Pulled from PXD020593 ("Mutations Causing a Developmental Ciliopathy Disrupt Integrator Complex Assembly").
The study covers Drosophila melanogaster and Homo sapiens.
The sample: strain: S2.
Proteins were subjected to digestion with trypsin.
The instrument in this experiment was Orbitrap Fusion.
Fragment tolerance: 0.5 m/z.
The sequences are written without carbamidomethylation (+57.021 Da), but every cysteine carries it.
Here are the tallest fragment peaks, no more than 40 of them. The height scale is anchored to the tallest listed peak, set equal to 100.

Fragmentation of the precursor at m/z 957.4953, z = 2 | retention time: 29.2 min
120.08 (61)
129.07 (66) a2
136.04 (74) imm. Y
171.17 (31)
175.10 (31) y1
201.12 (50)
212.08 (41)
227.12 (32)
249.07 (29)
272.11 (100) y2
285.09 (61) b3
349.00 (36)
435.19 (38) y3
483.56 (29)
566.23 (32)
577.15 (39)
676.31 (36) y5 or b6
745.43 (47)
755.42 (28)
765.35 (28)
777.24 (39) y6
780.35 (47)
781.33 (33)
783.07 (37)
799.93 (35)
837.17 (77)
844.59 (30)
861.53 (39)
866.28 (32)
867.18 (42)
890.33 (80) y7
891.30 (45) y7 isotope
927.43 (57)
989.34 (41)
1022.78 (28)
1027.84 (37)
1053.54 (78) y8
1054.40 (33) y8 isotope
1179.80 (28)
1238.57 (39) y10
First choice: VGQYLDNAYLTQLYPR [0.99]
Molecular formula: C88H132N22O26; Intensity explained: 41%; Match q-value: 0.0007; Protein: Anaphase-promoting complex subunit 4 (APC4, Q95R47); Protein positions: 474-489; Species: Drosophila melanogaster; Measured neutral mass: 1912.976 Da; Residues the ladder does not order: V1-Q3, Y4-D6, N7-A8, T11-L13